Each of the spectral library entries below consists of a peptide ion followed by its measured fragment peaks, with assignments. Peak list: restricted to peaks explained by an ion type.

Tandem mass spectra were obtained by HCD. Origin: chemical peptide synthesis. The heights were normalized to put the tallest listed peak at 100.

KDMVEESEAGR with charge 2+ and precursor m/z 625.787
101.107 <1> a1
158.093 <1> y1-17
175.119 <7> y1
203.121 <3> internal MV-28
215.116 <2> y2-17
226.118 <19> b2-18
227.102 <8> b2-17
231.117 <2> internal MV
232.140 <4> y2
244.129 <31> b2
247.074 <5> internal DM
286.151 <1> y3-17
303.178 <18> y3
346.143 <3> internal DMV
357.158 <6> b3-18
358.142 <6> b3-17
375.170 <21> b3
432.218 <6> y4
446.246 <8> a4
456.224 <5> b4-18
457.212 <5> b4-17
474.238 <25> b4
504.226 <2> y9^2
519.253 <26> y5
575.281 <2> a5
603.282 <14> b5
616.782 <58> precursor-18^2
617.268 <100> precursor-17^2
630.280 <6> y6-18
648.295 <42> y6
714.318 <2> b6-18
732.321 <9> b6
759.331 <4> y7-18
777.337 <94> y7
819.357 <3> b7
876.406 <48> y8
948.402 <8> b8
989.444 <1> y9-18
1007.446 <60> y9
1019.430 <3> b9
1076.465 <3> b10
1105.453 <2> y10-17
1122.474 <93> y10
Conf.: confident

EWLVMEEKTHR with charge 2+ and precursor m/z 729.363
102.055 <2> a1
110.071 <3> immonium H
112.087 <3> immonium R-17
157.108 <3> y1-18
158.092 <2> y1-17
159.091 <10> immonium W
175.119 <42> y1
185.164 <12> internal LV-28
203.121 <6> internal VM-28
213.160 <7> internal LV
231.116 <4> internal VM
233.095 <3> internal ME-28
239.114 <6> internal TH
240.135 <7> internal EK-18
258.143 <8> internal EK
259.092 <2> internal EE
261.091 <7> internal ME
272.175 <6> internal WL-28
288.134 <70> a2
295.150 <6> y2-17
298.118 <55> b2-18
300.172 <6> internal WL
312.181 <12> y2
316.129 <78> b2
360.160 <3> internal VME
390.133 <4> internal MEE
391.201 <3> y6-18^2
395.211 <3> y3-18
396.199 <5> y3-17
411.202 <22> b3-18
413.226 <14> y3
429.212 <23> b3
465.726 <12> y7^2
510.270 <3> b4-18
515.260 <5> y8^2
524.291 <3> y4-17
541.320 <26> y4
571.804 <4> y9^2
652.348 <3> y5-18
653.339 <4> y5-17
670.363 <33> y5
781.398 <5> y6-18
782.381 <4> y6-17
799.406 <42> y6
912.430 <6> y7-18
913.419 <10> y7-17
930.445 <100> y7
1011.504 <4> y8-18
1012.493 <8> y8-17
1029.514 <69> y8
1125.568 <5> y9-17
1142.599 <39> y9
Conf.: confident